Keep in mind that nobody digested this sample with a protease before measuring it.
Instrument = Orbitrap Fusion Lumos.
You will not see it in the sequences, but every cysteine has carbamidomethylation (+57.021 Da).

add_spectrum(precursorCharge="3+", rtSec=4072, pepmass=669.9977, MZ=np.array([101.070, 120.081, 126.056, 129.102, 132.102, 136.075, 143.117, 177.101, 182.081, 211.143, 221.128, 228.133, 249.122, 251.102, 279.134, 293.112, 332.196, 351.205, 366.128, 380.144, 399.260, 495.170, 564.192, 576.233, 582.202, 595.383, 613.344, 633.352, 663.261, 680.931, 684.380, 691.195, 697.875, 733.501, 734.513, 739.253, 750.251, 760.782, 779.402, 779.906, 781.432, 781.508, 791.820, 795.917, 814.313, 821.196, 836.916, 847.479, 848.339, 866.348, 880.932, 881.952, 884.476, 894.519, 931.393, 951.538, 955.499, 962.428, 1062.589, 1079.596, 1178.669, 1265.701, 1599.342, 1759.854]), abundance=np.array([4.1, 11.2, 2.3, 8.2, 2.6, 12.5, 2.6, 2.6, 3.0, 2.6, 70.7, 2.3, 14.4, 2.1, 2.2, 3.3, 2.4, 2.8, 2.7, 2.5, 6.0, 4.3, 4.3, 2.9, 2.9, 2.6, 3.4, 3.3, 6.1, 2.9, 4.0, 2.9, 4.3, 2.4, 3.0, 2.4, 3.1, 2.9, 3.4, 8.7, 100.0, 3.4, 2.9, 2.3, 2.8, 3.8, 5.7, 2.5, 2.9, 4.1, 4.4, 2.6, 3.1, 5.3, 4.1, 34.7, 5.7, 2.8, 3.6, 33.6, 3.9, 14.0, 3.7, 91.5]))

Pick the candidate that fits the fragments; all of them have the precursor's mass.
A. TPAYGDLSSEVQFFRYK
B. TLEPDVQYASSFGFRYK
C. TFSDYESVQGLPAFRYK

C.

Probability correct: 0.99
Peak annotations: 101.070 Q immonium; 120.081 F immonium; 129.102 y1-H2O; 136.075 Y immonium; 211.143 internal LP; 221.128 a2; 228.133 internal VQ; 249.122 b2; 293.112 internal YE; 366.128 internal SDY; 380.144 internal YES; 495.170 internal SDYE; 613.344 y4; 633.352 y11^2+; 684.380 y5; 697.875 y12^2+; 779.402 y13^2+; 781.432 y6; 836.916 y14^2+; 894.519 y7; 951.538 y8; 1079.596 y9; 1178.669 y10; 1265.701 y11; 1759.854 y15